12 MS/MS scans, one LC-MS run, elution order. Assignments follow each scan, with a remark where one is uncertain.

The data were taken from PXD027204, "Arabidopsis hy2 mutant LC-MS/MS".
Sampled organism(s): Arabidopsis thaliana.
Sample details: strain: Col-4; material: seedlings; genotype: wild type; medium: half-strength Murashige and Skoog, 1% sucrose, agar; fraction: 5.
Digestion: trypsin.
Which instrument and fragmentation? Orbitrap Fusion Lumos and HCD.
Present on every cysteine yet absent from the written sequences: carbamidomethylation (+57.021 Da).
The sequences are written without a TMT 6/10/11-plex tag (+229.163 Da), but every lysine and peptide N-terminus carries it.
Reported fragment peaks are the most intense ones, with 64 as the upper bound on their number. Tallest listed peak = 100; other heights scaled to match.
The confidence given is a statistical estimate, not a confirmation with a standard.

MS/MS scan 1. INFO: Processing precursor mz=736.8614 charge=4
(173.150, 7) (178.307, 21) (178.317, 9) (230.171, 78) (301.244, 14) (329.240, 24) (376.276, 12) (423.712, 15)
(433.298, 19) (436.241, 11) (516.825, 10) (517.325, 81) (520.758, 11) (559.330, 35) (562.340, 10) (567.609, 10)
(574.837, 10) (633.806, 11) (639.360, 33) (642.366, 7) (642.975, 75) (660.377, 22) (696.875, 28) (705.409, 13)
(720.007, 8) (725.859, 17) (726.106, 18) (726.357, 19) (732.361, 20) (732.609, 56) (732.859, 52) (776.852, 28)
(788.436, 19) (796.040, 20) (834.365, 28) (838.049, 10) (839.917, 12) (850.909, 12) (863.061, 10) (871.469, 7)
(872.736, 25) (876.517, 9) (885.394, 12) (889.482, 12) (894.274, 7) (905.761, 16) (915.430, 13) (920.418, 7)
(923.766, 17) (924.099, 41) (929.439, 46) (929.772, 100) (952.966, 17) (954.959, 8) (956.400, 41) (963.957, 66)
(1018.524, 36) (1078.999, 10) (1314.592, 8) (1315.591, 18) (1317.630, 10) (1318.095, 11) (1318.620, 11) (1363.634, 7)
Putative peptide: VTETQTEPEGNDDEDNKEGK + a sodium ion in place of a proton (+21.982 Da) (site open)
Posterior probability: 90%
Fragment assignments:
* 230.171 = cleaved tag
* 301.244 = a1
* 329.240 = b1
* 376.276 = y1
* 433.298 = y2
* 517.325 = y5^2
* 559.330 = b3
* 562.340 = y3
* 574.837 = y6^2
* 639.360 = y7^2
* 642.366 = b4-H2O
* 642.975 = y13^3
* 660.377 = b4
* 696.875 = y8^2
* 732.361 = parent-H2O^4
* 732.609 = parent-NH3^4
* 732.859 = parent-NH3^4 iso1
* 788.436 = b5
* 796.040 = y17^3
* 839.917 = y11^2
* 871.469 = b6-H2O
* 872.736 = y19^3
* 889.482 = b6
* 915.430 = y12^2
* 954.959 = y13-H2O^2
* 963.957 = y13^2
* 1018.524 = b7
* 1078.999 = y15^2

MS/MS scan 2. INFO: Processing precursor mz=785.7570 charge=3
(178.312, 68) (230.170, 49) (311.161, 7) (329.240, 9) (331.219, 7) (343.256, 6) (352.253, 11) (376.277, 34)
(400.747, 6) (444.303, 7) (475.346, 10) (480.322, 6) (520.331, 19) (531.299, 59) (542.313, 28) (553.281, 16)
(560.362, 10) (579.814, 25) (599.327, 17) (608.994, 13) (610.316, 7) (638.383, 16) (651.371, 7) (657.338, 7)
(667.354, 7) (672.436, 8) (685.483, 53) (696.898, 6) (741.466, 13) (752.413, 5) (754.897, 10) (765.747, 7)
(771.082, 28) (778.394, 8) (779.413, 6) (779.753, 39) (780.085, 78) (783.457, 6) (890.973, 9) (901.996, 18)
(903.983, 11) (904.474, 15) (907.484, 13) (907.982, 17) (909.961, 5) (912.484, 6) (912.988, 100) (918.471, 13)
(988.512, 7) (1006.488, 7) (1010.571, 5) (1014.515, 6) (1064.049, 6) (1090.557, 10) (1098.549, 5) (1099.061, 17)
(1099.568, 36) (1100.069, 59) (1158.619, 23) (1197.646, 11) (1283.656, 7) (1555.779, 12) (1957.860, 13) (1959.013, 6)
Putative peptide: VSDIRPGQDVTVTTDSGK, carrying a sodium ion in place of a proton (+21.982 Da) at an undetermined site
Posterior probability: 40%
Fragment assignments:
* 230.170 = cleaved tag
* 329.240 = b1
* 376.277 = y1
* 400.747 = b5^2
* 520.331 = y3
* 531.299 = b3
* 579.814 = y9^2
* 599.327 = b9^2
* 608.994 = y15^3
* 657.338 = y4
* 778.394 = y13^2
* 779.753 = parent-H2O^3
* 780.085 = parent-NH3^3
* 783.457 = b5-NH3
* 903.983 = y15-H2O^2
* 904.474 = y15-NH3^2
* 909.961 = b15-NH3^2
* 912.988 = y15^2
* 918.471 = b15^2
* 1158.619 = y9
* 1197.646 = b9
* 1555.779 = y13

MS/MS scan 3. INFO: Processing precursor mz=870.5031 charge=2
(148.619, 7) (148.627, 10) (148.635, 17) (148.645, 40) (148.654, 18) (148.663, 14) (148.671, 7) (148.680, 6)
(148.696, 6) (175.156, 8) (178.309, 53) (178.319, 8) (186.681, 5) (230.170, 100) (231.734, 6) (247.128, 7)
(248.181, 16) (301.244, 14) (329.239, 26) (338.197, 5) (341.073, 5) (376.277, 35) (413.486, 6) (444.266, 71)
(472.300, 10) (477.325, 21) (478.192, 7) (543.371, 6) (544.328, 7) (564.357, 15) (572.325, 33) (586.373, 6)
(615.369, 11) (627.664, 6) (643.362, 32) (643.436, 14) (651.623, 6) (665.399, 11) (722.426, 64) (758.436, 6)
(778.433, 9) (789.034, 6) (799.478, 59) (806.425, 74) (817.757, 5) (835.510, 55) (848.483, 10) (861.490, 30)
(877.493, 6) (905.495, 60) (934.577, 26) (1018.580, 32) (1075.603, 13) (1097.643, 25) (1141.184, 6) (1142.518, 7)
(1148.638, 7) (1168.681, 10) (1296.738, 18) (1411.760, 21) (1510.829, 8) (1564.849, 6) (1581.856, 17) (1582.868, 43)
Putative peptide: VN[+0.9840]QAYVIGTSTK
Posterior probability: 99%
Fragment assignments:
* 230.170 = cleaved tag
* 301.244 = a1
* 329.239 = b1
* 376.277 = y1
* 444.266 = b2
* 477.325 = y2
* 478.192 = internal N[+0.9840]QAY
* 544.328 = a3
* 564.357 = y3
* 572.325 = b3
* 615.369 = a4
* 643.362 = b4
* 665.399 = y4
* 722.426 = y5
* 778.433 = a5
* 806.425 = b5
* 835.510 = y6
* 861.490 = parent-H2O^2
* 905.495 = b6
* 934.577 = y7
* 1018.580 = b7
* 1075.603 = b8
* 1097.643 = y8
* 1168.681 = y9
* 1296.738 = y10
* 1411.760 = y11

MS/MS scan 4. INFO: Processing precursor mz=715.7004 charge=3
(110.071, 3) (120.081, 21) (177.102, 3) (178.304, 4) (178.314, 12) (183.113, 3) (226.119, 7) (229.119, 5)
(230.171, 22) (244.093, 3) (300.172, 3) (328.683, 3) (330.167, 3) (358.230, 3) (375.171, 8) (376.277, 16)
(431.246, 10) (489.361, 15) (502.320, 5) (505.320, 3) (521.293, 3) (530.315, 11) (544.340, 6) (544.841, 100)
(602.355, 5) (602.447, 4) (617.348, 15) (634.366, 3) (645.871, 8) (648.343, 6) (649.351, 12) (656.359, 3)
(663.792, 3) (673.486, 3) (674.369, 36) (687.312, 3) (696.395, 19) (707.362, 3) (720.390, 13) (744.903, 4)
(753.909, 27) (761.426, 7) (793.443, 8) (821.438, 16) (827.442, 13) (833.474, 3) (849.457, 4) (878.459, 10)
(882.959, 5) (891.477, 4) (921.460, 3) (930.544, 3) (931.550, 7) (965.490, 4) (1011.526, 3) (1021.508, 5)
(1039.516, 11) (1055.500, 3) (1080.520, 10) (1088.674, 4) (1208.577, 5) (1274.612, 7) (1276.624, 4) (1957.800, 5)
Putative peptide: TSETICENCM[+15.9949]AILK at M+1
Posterior probability: 90%
Fragment assignments:
* 230.171 = cleaved tag
* 376.277 = y1
* 489.361 = y2
* 602.447 = y3
* 648.343 = b4
* 649.351 = b4 iso1
* 673.486 = y4
* 761.426 = b5
* 921.460 = b6

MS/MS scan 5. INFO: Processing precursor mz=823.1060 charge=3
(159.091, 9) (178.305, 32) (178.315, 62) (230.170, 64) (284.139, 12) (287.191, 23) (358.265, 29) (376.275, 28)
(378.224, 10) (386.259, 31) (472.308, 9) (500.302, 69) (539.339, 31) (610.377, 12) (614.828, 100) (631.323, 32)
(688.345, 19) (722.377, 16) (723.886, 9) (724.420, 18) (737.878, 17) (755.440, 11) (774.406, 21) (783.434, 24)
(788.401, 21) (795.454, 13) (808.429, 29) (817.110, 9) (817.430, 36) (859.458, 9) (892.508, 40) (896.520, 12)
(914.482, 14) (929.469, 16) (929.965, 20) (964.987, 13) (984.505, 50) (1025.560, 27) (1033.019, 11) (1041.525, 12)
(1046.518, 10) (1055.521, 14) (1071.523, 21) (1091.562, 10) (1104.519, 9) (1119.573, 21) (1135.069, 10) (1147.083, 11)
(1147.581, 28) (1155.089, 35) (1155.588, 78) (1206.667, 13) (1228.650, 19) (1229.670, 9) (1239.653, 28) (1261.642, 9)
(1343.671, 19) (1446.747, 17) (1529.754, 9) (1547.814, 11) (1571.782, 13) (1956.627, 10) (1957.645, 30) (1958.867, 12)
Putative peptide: GVNPWIEVDGGVTPANAYK with a sodium ion in place of a proton (+21.982 Da) (unlocalised)
Posterior probability: 90%
Fragment assignments:
* 159.091 = imm. W
* 230.170 = cleaved tag
* 287.191 = b1
* 358.265 = a2
* 376.275 = y1
* 386.259 = b2
* 472.308 = a3
* 500.302 = b3
* 539.339 = y2
* 610.377 = y3
* 724.420 = y4
* 755.440 = a5
* 783.434 = b5
* 795.454 = y5
* 817.430 = parent-NH3^3
* 892.508 = y6
* 896.520 = b6
* 984.505 = y16^2
* 1025.560 = b7
* 1033.019 = y17-NH3^2
* 1041.525 = y17^2
* 1206.667 = y10
* 1261.642 = b9
* 1343.671 = y11
* 1571.782 = y13

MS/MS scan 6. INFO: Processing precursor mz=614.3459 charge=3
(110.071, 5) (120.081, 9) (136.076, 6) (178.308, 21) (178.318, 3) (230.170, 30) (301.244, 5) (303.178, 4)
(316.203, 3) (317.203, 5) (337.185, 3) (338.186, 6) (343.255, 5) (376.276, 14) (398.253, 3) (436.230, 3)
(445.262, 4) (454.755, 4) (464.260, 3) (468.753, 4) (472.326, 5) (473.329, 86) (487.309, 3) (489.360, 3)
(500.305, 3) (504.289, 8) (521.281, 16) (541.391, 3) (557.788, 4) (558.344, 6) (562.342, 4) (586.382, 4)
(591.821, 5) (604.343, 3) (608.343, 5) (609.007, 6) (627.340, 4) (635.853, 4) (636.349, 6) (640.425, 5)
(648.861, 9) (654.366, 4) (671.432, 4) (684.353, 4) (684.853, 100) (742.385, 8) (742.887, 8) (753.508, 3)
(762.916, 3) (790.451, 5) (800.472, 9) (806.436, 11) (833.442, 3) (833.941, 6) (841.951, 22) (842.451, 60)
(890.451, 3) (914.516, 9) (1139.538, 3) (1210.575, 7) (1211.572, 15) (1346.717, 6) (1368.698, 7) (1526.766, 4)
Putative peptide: SQLLENVFADPK + a sodium ion in place of a proton (+21.982 Da) (site open)
Posterior probability: 90%
Fragment assignments:
* 120.081 = imm. F
* 230.170 = cleaved tag
* 317.203 = b1
* 376.276 = y1
* 445.262 = b2
* 464.260 = y6^2
* 473.329 = y2
* 521.281 = y7^2
* 558.344 = b3
* 608.343 = parent-H2O^3
* 671.432 = b4
* 762.916 = y11^2
* 800.472 = b5
* 914.516 = b6
* 1368.698 = b10

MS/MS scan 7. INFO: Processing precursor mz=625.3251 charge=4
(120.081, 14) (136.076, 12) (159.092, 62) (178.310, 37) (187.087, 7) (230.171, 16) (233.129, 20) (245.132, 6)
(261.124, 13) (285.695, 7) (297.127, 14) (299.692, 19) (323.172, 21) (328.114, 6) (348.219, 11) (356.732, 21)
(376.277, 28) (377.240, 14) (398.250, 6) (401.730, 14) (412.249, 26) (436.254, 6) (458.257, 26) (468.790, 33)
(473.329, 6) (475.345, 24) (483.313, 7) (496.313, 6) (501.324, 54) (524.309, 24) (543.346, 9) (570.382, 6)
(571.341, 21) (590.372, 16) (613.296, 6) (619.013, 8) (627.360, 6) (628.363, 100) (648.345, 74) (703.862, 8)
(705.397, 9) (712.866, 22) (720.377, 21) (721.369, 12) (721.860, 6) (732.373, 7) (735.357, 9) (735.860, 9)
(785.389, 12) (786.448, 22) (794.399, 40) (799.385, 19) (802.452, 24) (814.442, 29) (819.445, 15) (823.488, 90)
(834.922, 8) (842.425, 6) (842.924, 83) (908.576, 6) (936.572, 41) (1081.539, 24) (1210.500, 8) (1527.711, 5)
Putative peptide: NNLGWPYEPFQVPDDVK + a sodium ion in place of a proton (+21.982 Da) (site open)
Posterior probability: 90%
Fragment assignments:
* 120.081 = imm. F
* 136.076 = imm. Y
* 159.092 = imm. W
* 230.171 = cleaved tag
* 233.129 = internal PY-CO
* 261.124 = internal PY
* 328.114 = internal PDD
* 376.277 = y1
* 401.730 = y5^2
* 458.257 = b2
* 475.345 = y2
* 543.346 = a3
* 571.341 = b3
* 590.372 = y3
* 628.363 = b4
* 703.862 = y10-H2O^2
* 705.397 = y4
* 712.866 = y10^2
* 785.389 = y11-H2O^2
* 786.448 = a5
* 794.399 = y11^2
* 802.452 = y5
* 814.442 = b5
* 842.924 = y12^2

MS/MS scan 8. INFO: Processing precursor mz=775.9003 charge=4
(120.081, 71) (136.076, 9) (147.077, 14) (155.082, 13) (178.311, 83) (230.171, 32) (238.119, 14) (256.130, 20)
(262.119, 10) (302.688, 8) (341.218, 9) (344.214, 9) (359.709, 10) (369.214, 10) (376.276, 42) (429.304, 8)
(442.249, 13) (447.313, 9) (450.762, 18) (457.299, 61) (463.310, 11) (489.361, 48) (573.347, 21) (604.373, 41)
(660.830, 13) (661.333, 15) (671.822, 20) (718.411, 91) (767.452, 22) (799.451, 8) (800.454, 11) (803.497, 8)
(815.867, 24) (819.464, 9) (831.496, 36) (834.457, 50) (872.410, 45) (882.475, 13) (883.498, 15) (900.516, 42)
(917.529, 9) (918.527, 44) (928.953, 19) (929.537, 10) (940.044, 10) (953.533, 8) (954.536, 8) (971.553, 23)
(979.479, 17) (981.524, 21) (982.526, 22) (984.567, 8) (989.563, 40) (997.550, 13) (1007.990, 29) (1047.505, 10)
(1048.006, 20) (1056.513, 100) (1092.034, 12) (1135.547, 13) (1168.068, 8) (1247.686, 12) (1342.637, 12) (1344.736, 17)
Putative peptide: NIFNLSAPGTIICQPPEDDYDLK plus a sodium ion in place of a proton (+21.982 Da), site not determined
Posterior probability: 90%
Fragment assignments:
* 120.081 = imm. F
* 136.076 = imm. Y
* 155.082 = internal PG
* 230.171 = cleaved tag
* 238.119 = internal SAP-H2O
* 256.130 = internal SAP
* 262.119 = internal FN
* 344.214 = b1
* 369.214 = internal LSAP
* 376.276 = y1
* 429.304 = a2
* 457.299 = b2
* 489.361 = y2
* 604.373 = b3
* 671.822 = y9^2
* 718.411 = b4
* 767.452 = y4
* 803.497 = a5
* 815.867 = y11^2
* 831.496 = b5
* 872.410 = y12^2
* 882.475 = y5
* 900.516 = b6-H2O
* 918.527 = b6
* 928.953 = y13^2
* 971.553 = b7-H2O
* 979.479 = y14^2
* 989.563 = b7
* 1007.990 = y15^2
* 1047.505 = y16-H2O^2
* 1048.006 = y16-NH3^2
* 1056.513 = y16^2
* 1092.034 = y17^2
* 1135.547 = y18^2
* 1342.637 = y9

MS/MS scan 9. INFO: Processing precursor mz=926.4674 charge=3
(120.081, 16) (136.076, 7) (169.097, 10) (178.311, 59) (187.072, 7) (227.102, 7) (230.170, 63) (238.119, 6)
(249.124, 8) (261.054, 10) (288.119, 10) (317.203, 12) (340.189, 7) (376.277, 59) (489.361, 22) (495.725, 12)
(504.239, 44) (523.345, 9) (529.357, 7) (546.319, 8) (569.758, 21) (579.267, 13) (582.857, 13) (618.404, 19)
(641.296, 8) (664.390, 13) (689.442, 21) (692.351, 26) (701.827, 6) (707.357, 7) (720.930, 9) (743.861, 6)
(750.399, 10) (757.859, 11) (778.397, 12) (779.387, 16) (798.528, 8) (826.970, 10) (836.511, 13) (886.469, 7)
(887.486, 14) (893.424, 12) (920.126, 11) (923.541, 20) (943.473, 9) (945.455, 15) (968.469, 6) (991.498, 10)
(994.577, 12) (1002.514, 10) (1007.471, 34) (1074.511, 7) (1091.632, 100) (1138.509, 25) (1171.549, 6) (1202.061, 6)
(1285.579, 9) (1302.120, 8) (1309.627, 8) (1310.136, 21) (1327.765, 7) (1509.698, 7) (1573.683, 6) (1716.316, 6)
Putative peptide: SM[+15.9949]DLSNNMFTGEIPASFAELK at M+1
Posterior probability: 90%
Fragment assignments:
* 120.081 = imm. F
* 169.097 = internal PA
* 187.072 = internal GE
* 230.170 = cleaved tag
* 249.124 = internal FT
* 288.119 = internal TGE
* 317.203 = b1
* 340.189 = internal EIP
* 376.277 = y1
* 489.361 = y2
* 546.319 = y8^2
* 579.267 = b3
* 618.404 = y3
* 689.442 = y4
* 692.351 = b4
* 779.387 = b5
* 836.511 = y5
* 893.424 = b6
* 923.541 = y6
* 943.473 = b7-CH4SO
* 994.577 = y7
* 1007.471 = b7
* 1074.511 = b8-CH4SO
* 1091.632 = y8
* 1138.509 = b8
* 1285.579 = b9

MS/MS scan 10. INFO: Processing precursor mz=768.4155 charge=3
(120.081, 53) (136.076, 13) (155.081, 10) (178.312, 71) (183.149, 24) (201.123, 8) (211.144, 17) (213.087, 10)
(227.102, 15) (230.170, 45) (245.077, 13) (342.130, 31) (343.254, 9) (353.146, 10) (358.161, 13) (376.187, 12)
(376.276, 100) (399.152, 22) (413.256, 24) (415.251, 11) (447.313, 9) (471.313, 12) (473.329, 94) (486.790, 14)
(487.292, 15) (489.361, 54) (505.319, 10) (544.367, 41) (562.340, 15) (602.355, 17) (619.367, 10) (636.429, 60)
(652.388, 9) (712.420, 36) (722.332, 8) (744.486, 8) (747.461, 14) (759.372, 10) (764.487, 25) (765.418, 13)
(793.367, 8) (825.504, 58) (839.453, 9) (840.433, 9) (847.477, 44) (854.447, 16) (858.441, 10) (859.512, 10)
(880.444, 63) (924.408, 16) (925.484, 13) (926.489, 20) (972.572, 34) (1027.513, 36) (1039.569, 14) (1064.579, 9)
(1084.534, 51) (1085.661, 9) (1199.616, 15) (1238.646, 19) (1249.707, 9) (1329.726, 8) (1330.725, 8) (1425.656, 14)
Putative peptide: LQMYDFGPEDLQFLK at M+1
Posterior probability: 99%
Fragment assignments:
* 120.081 = imm. F
* 136.076 = imm. Y
* 230.170 = cleaved tag
* 342.130 = internal PED
* 343.254 = b1
* 358.161 = internal EDL
* 376.276 = y1
* 399.152 = internal GPED
* 471.313 = b2
* 489.361 = y2
* 602.355 = b3
* 636.429 = y3
* 747.461 = y4-NH3
* 764.487 = y4
* 765.418 = b4
* 880.444 = b5
* 1027.513 = b6
* 1084.534 = b7
* 1425.656 = b10

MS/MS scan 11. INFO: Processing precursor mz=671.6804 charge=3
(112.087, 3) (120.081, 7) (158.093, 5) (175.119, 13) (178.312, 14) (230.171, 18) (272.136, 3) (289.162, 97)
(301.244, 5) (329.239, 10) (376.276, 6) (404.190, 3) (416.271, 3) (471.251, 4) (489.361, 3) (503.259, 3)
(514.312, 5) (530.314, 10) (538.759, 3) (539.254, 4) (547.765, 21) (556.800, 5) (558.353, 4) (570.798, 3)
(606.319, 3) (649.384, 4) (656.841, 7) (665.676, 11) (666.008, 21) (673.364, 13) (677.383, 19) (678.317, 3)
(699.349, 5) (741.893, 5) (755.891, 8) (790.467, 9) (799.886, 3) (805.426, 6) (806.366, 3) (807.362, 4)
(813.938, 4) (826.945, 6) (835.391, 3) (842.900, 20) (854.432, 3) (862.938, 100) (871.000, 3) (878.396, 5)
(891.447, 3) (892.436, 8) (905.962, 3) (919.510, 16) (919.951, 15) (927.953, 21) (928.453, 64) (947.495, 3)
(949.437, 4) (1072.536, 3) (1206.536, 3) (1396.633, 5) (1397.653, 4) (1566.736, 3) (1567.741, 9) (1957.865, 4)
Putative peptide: VSNFLEQAAEGLVDGGR and a sodium ion in place of a proton (+21.982 Da), position not fixed by the fragments
Posterior probability: 90%
Fragment assignments:
* 112.087 = imm. R-NH3
* 120.081 = imm. F
* 158.093 = y1-NH3
* 175.119 = y1
* 230.171 = cleaved tag
* 272.136 = y3-NH3
* 289.162 = y3
* 301.244 = a1
* 329.239 = b1
* 404.190 = y4
* 416.271 = b2
* 503.259 = y5
* 530.314 = b3
* 649.384 = a4
* 665.676 = parent-H2O^3
* 666.008 = parent-NH3^3
* 673.364 = y7
* 677.383 = b4
* 790.467 = b5
* 842.900 = y16^2
* 1072.536 = y11
* 1206.536 = y12-NH3

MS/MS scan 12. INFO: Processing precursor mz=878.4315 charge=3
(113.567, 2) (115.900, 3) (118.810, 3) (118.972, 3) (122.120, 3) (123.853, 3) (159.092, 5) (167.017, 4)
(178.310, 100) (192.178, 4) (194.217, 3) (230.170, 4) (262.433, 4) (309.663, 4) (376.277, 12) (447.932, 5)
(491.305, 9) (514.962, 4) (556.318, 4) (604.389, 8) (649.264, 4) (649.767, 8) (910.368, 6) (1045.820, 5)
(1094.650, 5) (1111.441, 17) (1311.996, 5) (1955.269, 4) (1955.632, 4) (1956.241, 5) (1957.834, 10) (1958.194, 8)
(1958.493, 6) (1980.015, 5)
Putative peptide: GDYDDDSNWQIVEYVLDK at M+1
Posterior probability: 80%
Lower-ranked matches: GDYDDDSNWQ[+0.9840]IVEYVLDK - 5%
The extra dalton could be deamidation or an isotope peak.
Fragment assignments for the leading candidate:
* 159.092 = imm. W
* 230.170 = cleaved tag
* 376.277 = y1
* 491.305 = y2
* 604.389 = y3
* 910.368 = b6
* 1111.441 = b8